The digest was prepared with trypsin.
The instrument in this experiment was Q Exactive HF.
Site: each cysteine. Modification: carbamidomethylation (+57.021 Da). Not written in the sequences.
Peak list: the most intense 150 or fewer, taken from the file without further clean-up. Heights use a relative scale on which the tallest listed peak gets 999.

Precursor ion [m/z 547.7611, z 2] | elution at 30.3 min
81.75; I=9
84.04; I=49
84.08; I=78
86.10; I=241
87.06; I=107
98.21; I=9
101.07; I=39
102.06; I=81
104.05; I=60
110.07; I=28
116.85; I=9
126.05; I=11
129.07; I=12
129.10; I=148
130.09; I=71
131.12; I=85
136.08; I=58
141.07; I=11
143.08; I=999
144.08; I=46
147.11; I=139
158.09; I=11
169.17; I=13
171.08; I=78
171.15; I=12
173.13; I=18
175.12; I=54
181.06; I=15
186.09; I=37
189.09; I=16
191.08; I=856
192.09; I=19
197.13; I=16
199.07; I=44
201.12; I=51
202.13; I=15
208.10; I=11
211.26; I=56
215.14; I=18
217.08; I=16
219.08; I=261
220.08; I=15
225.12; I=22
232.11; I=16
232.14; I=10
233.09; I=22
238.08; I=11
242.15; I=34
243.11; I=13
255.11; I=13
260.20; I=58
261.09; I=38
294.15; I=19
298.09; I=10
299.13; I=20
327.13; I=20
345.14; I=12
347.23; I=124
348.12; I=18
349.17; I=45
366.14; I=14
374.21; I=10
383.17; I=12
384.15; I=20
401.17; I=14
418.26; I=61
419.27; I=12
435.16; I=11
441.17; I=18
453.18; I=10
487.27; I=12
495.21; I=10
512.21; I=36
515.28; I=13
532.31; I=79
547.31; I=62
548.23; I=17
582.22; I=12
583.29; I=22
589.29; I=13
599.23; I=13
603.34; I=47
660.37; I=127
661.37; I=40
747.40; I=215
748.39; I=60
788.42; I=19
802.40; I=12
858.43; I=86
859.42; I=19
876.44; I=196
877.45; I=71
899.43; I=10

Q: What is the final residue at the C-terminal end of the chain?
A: Lysine, i.e. K.

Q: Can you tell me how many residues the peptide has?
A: 11 residues.

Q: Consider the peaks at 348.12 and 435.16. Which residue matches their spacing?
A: The two peaks differ by 87.04; this matches serine (S), residue mass 87.03.

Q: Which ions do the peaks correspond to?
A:
y1: 147.11
y2: 260.20
y3: 347.23
y4: 418.26
y5: 532.31
y6: 603.34
y7: 660.37
y8: 747.40
y8(2+): 374.21
y9: 876.44
b2: 219.08
b3: 348.12
b4: 435.16
y1-18: 129.10
y1-17: 130.09
y5-17: 515.28
y9-18: 858.43
y9-17: 859.42
a2: 191.08
int(GA-28): 101.07
int(GA): 129.07
int(AN-28): 158.09
int(SL-28): 173.13
int(AN): 186.09
int(ES-28): 189.09
int(ES-18): 199.07
int(SL): 201.12
int(ES): 217.08
int(ME-28): 233.09
int(GAN): 243.11
int(ME): 261.09
int(ESGA): 345.14
immonium E-18: 84.04
immonium K-17: 84.08
immonium L/I: 86.10
immonium N: 87.06
immonium E: 102.06
immonium M: 104.05
a2+i: 192.09
int(SL)+i: 202.13
b2+i: 220.08
y4+i: 419.27
y7+i: 661.37
y8+i: 748.39
y9+i: 877.45

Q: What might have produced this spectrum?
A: SMESGANASLK, probability 0.99

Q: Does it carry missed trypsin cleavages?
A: Zero.

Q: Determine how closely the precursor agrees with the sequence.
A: Against the calculated m/z of 547.7610, the error is +0.2 ppm.

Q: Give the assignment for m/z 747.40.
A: m/z 747.40 is assigned as y8, that is, the last 8 residues (SGANASLK), charge 1+.